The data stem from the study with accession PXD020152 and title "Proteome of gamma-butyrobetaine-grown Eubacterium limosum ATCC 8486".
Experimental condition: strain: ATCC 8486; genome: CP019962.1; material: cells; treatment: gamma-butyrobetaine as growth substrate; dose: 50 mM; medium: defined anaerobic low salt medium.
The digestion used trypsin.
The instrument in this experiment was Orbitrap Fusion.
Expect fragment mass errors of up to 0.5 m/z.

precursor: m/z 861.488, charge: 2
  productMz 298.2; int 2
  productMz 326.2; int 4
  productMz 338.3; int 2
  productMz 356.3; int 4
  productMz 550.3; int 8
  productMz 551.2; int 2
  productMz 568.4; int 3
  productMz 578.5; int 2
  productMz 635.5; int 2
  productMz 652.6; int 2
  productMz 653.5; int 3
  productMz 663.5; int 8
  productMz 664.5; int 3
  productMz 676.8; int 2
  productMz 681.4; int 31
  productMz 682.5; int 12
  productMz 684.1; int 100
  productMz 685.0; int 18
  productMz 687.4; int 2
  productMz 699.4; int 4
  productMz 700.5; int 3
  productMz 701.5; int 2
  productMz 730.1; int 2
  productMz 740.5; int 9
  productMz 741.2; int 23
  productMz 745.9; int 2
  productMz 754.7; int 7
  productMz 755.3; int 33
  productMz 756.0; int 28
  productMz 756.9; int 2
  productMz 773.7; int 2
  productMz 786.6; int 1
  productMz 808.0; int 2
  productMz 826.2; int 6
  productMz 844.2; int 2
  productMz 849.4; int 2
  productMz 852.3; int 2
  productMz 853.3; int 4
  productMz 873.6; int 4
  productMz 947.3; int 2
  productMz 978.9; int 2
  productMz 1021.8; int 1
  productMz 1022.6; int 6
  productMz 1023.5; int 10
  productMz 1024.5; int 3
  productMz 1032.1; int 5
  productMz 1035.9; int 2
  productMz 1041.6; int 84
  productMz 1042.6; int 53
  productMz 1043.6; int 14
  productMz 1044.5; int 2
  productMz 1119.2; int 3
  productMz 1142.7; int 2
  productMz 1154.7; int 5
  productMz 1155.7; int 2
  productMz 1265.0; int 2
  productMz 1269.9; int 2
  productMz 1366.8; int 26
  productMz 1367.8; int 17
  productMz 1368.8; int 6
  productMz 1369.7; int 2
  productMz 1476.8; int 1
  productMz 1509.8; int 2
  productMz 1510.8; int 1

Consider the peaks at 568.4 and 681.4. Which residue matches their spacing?
The spacing comes out at 113.0. That corresponds to leucine or isoleucine (L/I), residue mass 113.1.

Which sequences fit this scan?
EILPDIPASVNDIVVK (0.99)

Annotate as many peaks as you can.
y6 (687.4), y8 (873.6), y10 (1041.6), y11 (1154.7), y12 (1269.9), y12²⁺ (635.5), y13 (1366.8), y13²⁺ (684.1), y14²⁺ (740.5), b3 (356.3), b5 (568.4), b6 (681.4), b14 (1476.8), b5-H2O (550.3), b6-H2O (663.5), a6 (653.5), b5-H2O M+1 (551.2), b6-H2O M+1 (664.5), b6 M+1 (682.5), y10 M+1 (1042.6), y11 M+1 (1155.7), y13 M+1 (1367.8)